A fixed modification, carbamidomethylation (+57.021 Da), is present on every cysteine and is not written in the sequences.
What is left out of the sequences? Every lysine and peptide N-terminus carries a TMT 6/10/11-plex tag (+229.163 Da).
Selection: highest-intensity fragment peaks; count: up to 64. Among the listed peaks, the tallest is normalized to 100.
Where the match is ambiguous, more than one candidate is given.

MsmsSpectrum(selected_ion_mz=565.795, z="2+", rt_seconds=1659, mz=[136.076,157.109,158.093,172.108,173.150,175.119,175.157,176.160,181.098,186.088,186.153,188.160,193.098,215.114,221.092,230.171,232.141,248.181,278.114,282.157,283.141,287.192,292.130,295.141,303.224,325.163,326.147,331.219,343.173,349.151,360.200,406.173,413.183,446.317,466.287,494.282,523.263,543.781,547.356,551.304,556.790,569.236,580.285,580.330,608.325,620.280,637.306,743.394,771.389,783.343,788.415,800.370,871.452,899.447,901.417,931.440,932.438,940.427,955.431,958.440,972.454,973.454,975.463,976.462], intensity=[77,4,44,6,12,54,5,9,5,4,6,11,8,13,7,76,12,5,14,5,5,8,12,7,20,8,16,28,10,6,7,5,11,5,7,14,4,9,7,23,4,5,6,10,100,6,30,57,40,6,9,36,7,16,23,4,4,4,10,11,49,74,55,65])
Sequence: TYGGYQGR
Confidence: 0.99
Runners-up: none
Modifications: only the fixed ones; Calculated monoisotopic mass: 1129.5719 Da; Matched intensity: 63%; Cleavages seen: 7 of 7; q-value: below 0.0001; Protein's organism: Mus musculus; Measured neutral mass: 1129.575 Da; Stretches of unproven order: none
Fragment ions: 136.076 = Y immonium | 157.109 = y1-H2O | 158.093 = y1-NH3 | 175.119 = y1 | 186.088 = int(QG) | 193.098 = int(YG-CO) | 215.114 = y2-NH3 | 221.092 = int(YG) | 230.171 = cleaved tag | 232.141 = y2 | 278.114 = int(YGG) | 292.130 = int(YQ) | 303.224 = a1 | 331.219 = b1 | 343.173 = y3-NH3 | 349.151 = int(GYQ) | 360.200 = y3 | 406.173 = int(GGYQ) | 466.287 = a2 | 494.282 = b2 | 523.263 = y4 | 551.304 = b3 | 556.790 = p-H2O^2 | 580.285 = y5 | 580.330 = a4 | 608.325 = b4 | 620.280 = y6-NH3 | 637.306 = y6 | 743.394 = a5 | 771.389 = b5 | 783.343 = y7-NH3 | 800.370 = y7 | 871.452 = a6 | 899.447 = b6

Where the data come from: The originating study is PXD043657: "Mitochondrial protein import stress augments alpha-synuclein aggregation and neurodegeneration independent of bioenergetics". This one is from Mus musculus. Sample details: material: spinal cord, Triton X-100 insoluble fraction; extract: 0.5% Triton X-100 insoluble fraction. Proteins were cut into peptides with trypsin. Data acquired on Orbitrap Fusion Lumos.